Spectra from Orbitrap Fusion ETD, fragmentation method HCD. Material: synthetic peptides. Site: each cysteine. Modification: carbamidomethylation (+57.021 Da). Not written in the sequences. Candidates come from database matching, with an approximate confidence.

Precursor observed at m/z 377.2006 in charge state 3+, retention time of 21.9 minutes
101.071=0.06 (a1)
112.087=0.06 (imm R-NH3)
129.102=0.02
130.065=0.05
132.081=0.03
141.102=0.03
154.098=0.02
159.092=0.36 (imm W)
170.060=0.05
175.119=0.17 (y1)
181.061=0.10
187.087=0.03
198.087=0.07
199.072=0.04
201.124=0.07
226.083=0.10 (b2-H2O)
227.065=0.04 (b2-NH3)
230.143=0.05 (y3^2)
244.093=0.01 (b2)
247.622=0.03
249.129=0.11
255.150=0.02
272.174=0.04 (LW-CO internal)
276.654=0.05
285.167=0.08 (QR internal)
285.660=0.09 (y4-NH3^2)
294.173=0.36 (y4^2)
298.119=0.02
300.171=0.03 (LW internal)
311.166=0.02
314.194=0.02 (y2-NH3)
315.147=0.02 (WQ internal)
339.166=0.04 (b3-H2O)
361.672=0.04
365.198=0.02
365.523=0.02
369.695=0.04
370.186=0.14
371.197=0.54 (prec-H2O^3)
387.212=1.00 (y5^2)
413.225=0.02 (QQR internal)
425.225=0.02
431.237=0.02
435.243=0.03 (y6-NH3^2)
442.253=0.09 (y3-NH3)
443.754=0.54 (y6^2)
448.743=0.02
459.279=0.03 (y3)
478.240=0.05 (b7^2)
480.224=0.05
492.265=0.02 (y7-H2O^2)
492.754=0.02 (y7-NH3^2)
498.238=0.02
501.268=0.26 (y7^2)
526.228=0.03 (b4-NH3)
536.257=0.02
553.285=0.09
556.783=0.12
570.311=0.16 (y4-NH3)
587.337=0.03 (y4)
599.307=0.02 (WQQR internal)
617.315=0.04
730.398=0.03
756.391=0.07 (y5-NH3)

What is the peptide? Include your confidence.
QDLWQQRR (confidence 0.99)

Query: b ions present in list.
b2 and b7.